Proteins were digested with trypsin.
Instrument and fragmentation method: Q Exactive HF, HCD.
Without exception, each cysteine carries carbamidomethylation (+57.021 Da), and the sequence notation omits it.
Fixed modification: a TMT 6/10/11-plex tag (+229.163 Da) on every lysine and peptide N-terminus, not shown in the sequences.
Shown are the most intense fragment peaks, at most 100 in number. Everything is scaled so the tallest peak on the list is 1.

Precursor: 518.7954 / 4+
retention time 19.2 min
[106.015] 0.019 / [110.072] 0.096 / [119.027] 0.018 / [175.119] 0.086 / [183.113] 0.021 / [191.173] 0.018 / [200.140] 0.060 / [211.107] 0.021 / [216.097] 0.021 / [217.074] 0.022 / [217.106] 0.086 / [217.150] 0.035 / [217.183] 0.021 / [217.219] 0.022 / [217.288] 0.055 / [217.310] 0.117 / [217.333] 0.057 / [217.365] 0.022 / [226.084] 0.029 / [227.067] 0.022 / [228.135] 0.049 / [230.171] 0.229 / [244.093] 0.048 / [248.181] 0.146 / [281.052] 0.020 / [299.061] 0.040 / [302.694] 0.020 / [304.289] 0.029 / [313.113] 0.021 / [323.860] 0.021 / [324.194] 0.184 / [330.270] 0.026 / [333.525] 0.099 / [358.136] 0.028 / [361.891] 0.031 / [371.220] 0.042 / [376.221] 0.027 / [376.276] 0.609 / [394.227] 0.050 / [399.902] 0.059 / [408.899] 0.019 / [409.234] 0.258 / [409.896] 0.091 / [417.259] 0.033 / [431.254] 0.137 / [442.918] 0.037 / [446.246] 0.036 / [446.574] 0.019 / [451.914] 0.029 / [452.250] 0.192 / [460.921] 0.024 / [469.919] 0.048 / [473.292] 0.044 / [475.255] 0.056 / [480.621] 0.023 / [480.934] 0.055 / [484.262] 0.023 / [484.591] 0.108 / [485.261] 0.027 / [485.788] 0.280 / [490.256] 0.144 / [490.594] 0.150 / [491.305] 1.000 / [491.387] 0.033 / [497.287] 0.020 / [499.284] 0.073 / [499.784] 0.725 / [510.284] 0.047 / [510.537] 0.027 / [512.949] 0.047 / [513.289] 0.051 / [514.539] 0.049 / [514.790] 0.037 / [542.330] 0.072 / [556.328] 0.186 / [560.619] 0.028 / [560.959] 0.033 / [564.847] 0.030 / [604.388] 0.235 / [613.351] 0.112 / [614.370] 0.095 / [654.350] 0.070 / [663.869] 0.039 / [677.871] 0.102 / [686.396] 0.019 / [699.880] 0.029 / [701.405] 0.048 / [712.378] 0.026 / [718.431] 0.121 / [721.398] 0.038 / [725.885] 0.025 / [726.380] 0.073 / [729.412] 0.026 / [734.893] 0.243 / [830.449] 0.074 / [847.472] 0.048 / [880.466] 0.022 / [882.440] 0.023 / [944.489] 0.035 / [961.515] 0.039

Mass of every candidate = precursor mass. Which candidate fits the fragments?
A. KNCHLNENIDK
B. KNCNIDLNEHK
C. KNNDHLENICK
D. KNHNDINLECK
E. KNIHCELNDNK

Chosen: A (KNCHLNENIDK).

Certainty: 0.99
Fragment matches:
ion	m/z
y1	376.276
y2	491.305
y3	604.388
y3^2	302.694
y4	718.431
y5	847.472
y6	961.515
b3^2	431.254
b4^2	499.784
b4^3	333.525
b5^2	556.328
b5^3	371.220
b6^2	613.351
b6^3	409.234
b7^2	677.871
b7^3	452.250
b8^2	734.893
y2-H2O	473.292
y4-NH3	701.405
y5-NH3	830.449
y6-NH3	944.489
b8-H2O^2	725.885
b8-NH3^2	726.380
prec-NH3^4	514.539
internal-LN-CO	200.140
internal-NE-CO	216.097
internal-NE-H2O	226.084
internal-LN	228.135
internal-NE	244.093
internal-NEN	358.136
imm(H)	110.072
whole tag	230.171
prec-NH3^4 13C	514.790